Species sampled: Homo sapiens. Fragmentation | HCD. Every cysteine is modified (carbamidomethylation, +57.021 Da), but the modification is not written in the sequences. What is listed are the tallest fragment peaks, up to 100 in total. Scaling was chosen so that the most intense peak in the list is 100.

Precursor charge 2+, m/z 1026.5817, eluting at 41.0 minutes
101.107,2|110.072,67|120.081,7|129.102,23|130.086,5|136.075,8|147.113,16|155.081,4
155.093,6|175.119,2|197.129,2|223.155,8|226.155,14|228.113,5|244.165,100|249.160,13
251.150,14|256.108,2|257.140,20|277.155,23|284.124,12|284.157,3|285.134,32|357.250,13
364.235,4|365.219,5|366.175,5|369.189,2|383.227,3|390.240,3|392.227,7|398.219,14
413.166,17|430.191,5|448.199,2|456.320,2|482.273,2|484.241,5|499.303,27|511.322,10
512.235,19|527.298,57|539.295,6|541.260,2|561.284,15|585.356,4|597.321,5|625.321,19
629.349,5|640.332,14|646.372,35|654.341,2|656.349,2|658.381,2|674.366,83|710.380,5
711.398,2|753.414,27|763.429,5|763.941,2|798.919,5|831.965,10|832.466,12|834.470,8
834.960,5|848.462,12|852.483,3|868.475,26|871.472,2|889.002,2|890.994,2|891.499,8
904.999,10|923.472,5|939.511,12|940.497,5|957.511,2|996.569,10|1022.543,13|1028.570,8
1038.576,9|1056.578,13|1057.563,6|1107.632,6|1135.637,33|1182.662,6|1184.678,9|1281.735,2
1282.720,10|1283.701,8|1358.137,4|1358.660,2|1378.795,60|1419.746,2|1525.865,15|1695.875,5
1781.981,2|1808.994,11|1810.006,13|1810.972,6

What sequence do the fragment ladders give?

With m/z 1026.5817 and charge 2+, the precursor has a neutral mass of 2051.149 Da.

Take water plus a proton (19.018) as the start and read the y series from the C-terminus:
y1 147.113: +128.095 = K
y2 244.165: +97.052 = P
y3 357.250: +113.085 = L/I
y4 456.320: +99.070 = V
y5 585.356: +129.036 = E
y? 868.475: +283.119 = a gap that fits P + W (order open)
y? 996.569: +128.094 = K
y? 1182.662: +186.093 = a gap that fits W, or S + V (order open)
y? 1378.795: +196.133 = a gap that fits P + V (order open)
y? 1525.865: +147.070 = F
Beyond the last y ion, up to the whole peptide (MH+): 526.29 = a gap that this step does not resolve

From a start of one proton (1.007), the b ions read from the N-terminal end:
b2 277.155: +276.148 = a gap that fits L/I + Y (order open)
b3 390.240: +113.085 = L/I
b4 527.298: +137.058 = H
b5 674.366: +147.068 = F
b? 957.511: +283.145 = a gap that fits P + W (order open)
b? 1056.578: +99.067 = V
b? 1184.678: +128.100 = K
b? 1281.735: +97.057 = P
b? 1808.994: +527.259 = a gap that this step does not resolve
The last b ion falls 225.15 short of MH+ minus water, which corresponds to a gap that fits K + P (order open)

Across the two ladders, b 957.511 to the complement of y 1182.662: 87.01 = S
Across the two ladders, b 1281.735 to the complement of y 585.356: 186.07 = a gap that fits W, or A + D, or E + G (order open)

Reading, N- to C-terminus: [276.148]LHF[196.133]SVKP[186.07]EVLPK (unresolved stretches are given as masses). Mass does not tell L from I, so L stands for either.

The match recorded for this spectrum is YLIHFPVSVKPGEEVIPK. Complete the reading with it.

- YL: calculated 276.147, observed 276.148
- PV: calculated 196.121, observed 196.133
- GE: calculated 186.064, observed 186.07
Peptide mass: 2051.146 Da (calculated).

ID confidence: 0.99
Fragment ions:
  147.113 y1 +K
  244.165 y2 +P
  357.250 y3 +I
  456.320 y4 +V
  585.356 y5 +E
  868.475 y8 +PGE
  996.569 y9 +K
  1182.662 y11 +SV
  1378.795 y13 +PV
  1525.865 y14 +F
  763.429 y14^2+
  831.965 y15^2+ +H
  277.155 b2 +YL
  390.240 b3 +I
  527.298 b4 +H
  674.366 b5 +F
  957.511 b8 +PVS
  1056.578 b9 +V
  1184.678 b10 +K
  1281.735 b11 +P
  798.919 b14^2+ +GEE
  848.462 b15^2+ +V
  1808.994 b16 +I
  904.999 b16^2+
  129.102 y1-H2O
  130.086 y1-NH3
  226.155 y2-H2O
  656.349 b5-H2O
  753.414 b6-H2O
  852.483 b7-H2O
  939.511 b8-H2O
  1038.576 b9-H2O
  249.160 a2
  499.303 a4
  646.372 a5
  155.081 int(PG)
  197.129 int(PV)
  223.155 int(IH-CO)
  251.150 int(IH)
  257.140 int(HF-CO)
  284.124 int(PGE)
  285.134 int(HF)
  364.235 int(LIH)
  383.227 int(PVSV)
  398.219 int(IHF)
  413.166 int(PGEE)
  511.322 int(PVSVK)
  512.235 int(PGEEV)
  625.321 int(PGEEVI)
  101.107 imm K
  110.072 imm H
  120.081 imm F
  136.075 imm Y
  832.466 y15^2+ isotope
  1810.006 b16 isotope